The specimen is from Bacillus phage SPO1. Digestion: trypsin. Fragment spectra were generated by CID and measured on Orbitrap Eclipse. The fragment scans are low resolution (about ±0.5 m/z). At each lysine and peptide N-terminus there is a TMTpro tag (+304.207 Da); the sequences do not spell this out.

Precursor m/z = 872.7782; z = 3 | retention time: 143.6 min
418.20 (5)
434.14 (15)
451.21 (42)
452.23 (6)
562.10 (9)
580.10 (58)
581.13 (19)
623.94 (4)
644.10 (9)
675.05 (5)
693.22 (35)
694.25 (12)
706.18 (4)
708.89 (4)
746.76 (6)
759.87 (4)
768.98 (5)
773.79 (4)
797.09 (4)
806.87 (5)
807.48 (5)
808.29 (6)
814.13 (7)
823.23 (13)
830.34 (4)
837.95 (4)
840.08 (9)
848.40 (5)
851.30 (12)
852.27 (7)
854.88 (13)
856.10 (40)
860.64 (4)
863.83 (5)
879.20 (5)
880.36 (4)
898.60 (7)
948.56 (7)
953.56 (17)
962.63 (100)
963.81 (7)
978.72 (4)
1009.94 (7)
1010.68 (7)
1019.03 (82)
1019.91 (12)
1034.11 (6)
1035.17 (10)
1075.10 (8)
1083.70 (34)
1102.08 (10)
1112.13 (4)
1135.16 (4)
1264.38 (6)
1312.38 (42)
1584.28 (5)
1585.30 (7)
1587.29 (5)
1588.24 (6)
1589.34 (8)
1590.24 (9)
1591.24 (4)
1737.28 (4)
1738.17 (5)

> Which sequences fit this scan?
1. LNSSTNLTEDDDQWLEK: 0.99

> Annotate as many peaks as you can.
451.21 is y1 +K, 580.10 is y2 +E, 693.22 is y3 +L, 879.20 is y4 +W, 848.40 is y11^2, 418.20 is b1 +L, 706.18 is b4 +NSS, 807.48 is b5 +T, 1264.38 is b9, 962.63 is b14^2, 1019.03 is b15^2 +L, 1083.70 is b16^2 +E, 434.14 is y1-17, 840.08 is y11-17^2, 953.56 is b14-18^2, 1009.94 is b15-18^2, 562.10 is y2-18 or y6^2, 452.23 is y1 M+1, 581.13 is y2 M+1, 694.25 is y3 M+1

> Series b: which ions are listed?
b1, b4, b5, b9, b14, b15 and b16.

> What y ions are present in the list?
y1, y2, y3, y4 and y11.